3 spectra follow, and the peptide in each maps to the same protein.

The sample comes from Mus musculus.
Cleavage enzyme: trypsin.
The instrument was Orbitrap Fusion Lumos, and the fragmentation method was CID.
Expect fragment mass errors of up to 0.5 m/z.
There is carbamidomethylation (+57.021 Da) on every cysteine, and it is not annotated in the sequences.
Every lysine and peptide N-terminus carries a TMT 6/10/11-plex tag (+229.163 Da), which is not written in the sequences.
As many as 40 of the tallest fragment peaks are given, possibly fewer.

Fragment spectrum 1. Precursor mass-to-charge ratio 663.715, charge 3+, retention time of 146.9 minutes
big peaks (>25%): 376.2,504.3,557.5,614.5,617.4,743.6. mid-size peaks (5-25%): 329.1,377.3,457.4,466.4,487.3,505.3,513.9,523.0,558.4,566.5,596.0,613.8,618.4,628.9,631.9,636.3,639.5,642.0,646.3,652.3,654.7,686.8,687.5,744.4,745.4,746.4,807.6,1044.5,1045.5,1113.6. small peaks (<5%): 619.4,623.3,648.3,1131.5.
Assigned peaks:
- y_1, 376.2
- y_2, 504.3
- y_3, 617.4
- y_4, 745.4
- b_1, 329.1
- b_6 2+, 466.4
- b_7, 1044.5
- b_7 2+, 523.0
- b_8, 1131.5
- b_8 2+, 566.5
- b_9 2+, 623.3
- b_10 2+, 686.8
- b_11 2+, 743.6
- b_12 2+, 807.6
- y_2-NH3, 487.3
- b_6-H2O 2+, 457.4
- b_7-H2O 2+, 513.9
- b_8-H2O, 1113.6
- b_8-H2O 2+, 557.5
- b_9-H2O 2+, 613.8
- y_1 isotope, 377.3
- y_2 isotope, 505.3
- y_3 isotope, 618.4
- y_4 isotope, 746.4
Putative IDs:
1. VEDEQTLSLQLQK | 0.99

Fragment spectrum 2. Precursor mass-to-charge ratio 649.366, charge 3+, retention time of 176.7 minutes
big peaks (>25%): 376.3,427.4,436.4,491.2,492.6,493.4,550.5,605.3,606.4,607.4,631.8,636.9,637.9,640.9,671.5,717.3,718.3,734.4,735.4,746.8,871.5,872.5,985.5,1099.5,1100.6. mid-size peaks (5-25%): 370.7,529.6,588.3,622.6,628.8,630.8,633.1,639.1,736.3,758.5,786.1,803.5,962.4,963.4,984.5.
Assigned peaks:
- y_1, 376.3
- y_2, 491.2
- y_3, 605.3
- y_4, 734.4
- y_6, 962.4
- b_5, 758.5
- b_6, 871.5
- b_6 2+, 436.4
- b_7, 984.5
- b_7 2+, 492.6
- b_8, 1099.5
- b_8 2+, 550.5
- b_10 2+, 671.5
- b_12 2+, 786.1
- y_3-NH3, 588.3
- b_6-H2O 2+, 427.4
- y_4 isotope, 735.4
- b_6 isotope, 872.5
Putative IDs:
1. LAQESILDLENDK | 0.99

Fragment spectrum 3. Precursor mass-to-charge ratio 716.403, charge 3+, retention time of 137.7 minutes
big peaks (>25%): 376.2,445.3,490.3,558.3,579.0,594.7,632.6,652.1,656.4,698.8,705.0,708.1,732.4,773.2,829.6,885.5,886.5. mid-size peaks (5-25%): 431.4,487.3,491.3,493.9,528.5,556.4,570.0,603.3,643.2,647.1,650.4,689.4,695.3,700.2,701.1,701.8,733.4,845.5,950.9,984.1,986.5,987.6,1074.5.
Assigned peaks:
- y_1, 376.2
- y_2, 490.3
- y_3, 603.3
- y_4, 732.4
- y_5, 845.5
- y_6 2+, 487.3
- y_7, 1074.5
- b_7, 885.5
- b_8, 986.5
- b_8 2+, 493.9
- b_11 2+, 652.1
- b_13 2+, 773.2
- b_14 2+, 829.6
- b_10-H2O 2+, 579.0
- y_2 isotope, 491.3
- y_4 isotope, 733.4
Putative IDs:
1. LEEAGGVTSTQIELNK | 0.99

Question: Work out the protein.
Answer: Myosin-3 (Myh3, P13541).